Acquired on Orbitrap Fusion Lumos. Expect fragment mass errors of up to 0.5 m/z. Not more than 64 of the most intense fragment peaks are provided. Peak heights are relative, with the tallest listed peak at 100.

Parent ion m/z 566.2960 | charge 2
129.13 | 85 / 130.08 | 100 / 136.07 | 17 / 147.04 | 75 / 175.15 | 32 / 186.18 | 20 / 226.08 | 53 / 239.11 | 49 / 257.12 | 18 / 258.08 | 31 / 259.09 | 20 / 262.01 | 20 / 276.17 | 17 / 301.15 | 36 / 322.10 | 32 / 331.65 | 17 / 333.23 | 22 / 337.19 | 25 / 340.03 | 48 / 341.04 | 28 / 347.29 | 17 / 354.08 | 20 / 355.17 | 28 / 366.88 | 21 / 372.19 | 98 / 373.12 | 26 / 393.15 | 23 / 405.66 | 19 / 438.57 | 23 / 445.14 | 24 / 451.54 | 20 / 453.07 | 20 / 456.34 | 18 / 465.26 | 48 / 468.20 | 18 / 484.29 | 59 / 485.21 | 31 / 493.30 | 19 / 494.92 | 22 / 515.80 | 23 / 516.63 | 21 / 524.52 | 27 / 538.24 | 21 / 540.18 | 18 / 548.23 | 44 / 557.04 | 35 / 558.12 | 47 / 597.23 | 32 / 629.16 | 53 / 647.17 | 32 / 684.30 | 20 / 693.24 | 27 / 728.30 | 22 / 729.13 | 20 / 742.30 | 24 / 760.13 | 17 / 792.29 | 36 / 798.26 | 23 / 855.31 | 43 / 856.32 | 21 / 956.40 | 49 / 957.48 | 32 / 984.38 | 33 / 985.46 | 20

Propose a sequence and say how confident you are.
TTHYGSLPQK
Conf.: 90%
Alternatives: QM[Oxidation]QENLKPK (5%)

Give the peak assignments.
147.04 (y1+); 372.19 (y3+); 792.29 (y7+); 465.26 (y8++); 515.80 (y9++); 340.03 (b3+); 647.17 (b6+); 760.13 (b7+); 493.30 (b9++); 257.12 (y2-H2O+); 354.08 (y3-H2O+); 468.20 (y4-NH3+); 322.10 (b3-H2O+); 742.30 (b7-H2O+); 175.15 (a2+); 629.16 (y6+ or b6-H2O+); 557.04 (parent-H2O++); 136.07 (immonium Y); 373.12 (y3+ isotope)

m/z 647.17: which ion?
The peak at m/z 647.17 comes from b6+, that is, the first 6 residues (TTHYGS), charge 1+.

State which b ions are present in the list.
b3, b6, b7 and b9.

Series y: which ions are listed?
y1, y3, y7, y8 and y9.